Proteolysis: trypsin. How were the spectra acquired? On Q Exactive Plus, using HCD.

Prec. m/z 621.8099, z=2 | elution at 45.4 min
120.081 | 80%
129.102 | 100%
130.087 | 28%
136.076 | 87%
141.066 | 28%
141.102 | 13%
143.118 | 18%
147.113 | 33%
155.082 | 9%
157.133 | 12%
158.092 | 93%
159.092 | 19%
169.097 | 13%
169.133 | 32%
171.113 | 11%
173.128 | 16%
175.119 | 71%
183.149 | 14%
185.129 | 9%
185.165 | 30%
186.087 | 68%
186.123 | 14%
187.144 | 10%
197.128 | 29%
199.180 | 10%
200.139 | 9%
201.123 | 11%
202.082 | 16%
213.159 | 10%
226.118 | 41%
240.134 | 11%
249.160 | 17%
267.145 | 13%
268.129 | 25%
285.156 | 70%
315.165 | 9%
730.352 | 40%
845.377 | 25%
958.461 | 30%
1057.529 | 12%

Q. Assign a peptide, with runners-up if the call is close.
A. NAVIDYQTYR
Match confidence: confident, 99%
Also possible: none in contention

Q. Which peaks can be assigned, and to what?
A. 136.076 [immonium Y]; 143.118 [int AV-CO]; 158.092 [a2]; 171.113 [int AV]; 175.119 [y1]; 185.165 [int VI-CO]; 186.087 [b2]; 213.159 [int VI]; 267.145 [b3-H2O]; 268.129 [b3-NH3]; 285.156 [b3]; 730.352 [y5]; 845.377 [y6]; 958.461 [y7]; 1057.529 [y8]